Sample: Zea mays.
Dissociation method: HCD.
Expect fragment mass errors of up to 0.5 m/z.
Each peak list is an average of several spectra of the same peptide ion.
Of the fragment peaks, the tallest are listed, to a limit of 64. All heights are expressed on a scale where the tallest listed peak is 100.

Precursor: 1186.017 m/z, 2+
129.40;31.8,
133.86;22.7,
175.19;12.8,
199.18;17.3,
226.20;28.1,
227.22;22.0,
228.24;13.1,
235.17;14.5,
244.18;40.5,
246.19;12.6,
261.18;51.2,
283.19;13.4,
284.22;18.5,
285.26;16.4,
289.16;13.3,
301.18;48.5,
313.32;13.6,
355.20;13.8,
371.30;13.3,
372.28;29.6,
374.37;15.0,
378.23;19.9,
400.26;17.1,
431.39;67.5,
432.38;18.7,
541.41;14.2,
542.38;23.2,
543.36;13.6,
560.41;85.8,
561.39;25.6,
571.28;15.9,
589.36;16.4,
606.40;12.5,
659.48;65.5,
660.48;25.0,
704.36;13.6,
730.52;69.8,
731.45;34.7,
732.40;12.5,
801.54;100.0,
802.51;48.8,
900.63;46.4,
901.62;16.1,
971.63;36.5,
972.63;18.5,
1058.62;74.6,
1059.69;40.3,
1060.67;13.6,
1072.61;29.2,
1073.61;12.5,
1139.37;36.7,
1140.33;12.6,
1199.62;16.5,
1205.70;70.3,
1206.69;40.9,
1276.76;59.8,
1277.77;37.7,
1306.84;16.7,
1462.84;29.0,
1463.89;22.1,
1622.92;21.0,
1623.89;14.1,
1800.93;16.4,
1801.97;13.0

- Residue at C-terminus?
  Lysine [K].

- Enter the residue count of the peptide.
  Length: 22 residues.

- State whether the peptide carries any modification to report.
  Yes. What should be reported: carbamidomethylation on C5, carbamidomethylation on C7 and carbamidomethylation on C8.

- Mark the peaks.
  261.18 is y2 +NK, 374.37 is y3 +L, 431.39 is y4 +G, 560.41 is y5 +E, 659.48 is y6 +V, 730.52 is y7 +A, 801.54 is y8 +A, 900.63 is y9 +V, 971.63 is y10 +A, 1058.62 is y11 +S, 1205.70 is y12 +F, 1276.76 is y13 +A, 1462.84 is y14 +W, 1622.92 is y15 +C(cam), 244.18 is b2 +DQ, 301.18 is b3 +G, 372.28 is b4 +A, 589.36 is b6 +C(cam)G, 542.38 is y5-H2O, 226.20 is b2-H2O, 283.19 is b3-H2O, 284.22 is b3-NH3, 355.20 is b4-NH3, 571.28 is b6-H2O, 432.38 is y4 iso1, 561.39 is y5 iso1, 660.48 is y6 iso1, 731.45 is y7 iso1, 802.51 is y8 iso1, 901.62 is y9 iso1, 972.63 is y10 iso1, 1059.69 is y11 iso1, 1206.69 is y12 iso1, 1277.77 is y13 iso1, 1463.89 is y14 iso1, 1623.89 is y15 iso1

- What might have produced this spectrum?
  DQGAC(cam)GC(cam)C(cam)WAFSAVAAVEGLNK (prob. 99%)

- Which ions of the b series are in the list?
  b2, b3, b4 and b6.